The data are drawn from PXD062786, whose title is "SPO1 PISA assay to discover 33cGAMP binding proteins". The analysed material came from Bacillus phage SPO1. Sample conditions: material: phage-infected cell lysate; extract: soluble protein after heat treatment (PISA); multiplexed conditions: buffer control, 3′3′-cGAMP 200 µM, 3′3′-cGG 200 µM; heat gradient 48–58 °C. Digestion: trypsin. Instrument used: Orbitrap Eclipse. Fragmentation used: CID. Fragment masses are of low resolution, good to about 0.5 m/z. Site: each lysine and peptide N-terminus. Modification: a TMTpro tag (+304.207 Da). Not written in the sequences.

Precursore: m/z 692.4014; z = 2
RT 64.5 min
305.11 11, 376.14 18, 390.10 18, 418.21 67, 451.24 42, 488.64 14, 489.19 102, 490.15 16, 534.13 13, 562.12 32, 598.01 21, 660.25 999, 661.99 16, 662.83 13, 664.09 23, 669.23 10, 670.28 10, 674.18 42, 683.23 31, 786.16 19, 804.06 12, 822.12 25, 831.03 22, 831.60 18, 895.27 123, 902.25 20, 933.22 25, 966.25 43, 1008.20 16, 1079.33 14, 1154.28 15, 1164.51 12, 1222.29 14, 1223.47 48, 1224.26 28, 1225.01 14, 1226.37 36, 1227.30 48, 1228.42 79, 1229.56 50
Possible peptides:
- AADELEK (0.85)
- anything else (0.15)
Formula: C48[13C]14H104N10[15N]4O20
Monoisotopic mass: 1382.7902 Da
Matched intensity: 6%
Backbone bonds with an ion: 1 of 6
Precursor neutral mass: 1382.788 Da
Order not shown by the fragments: A1-E6
Assignments: 451.24 -> y(1), 674.18 -> b(4)-NH3, 683.23 -> parent-H2O++, 933.22 -> b(6)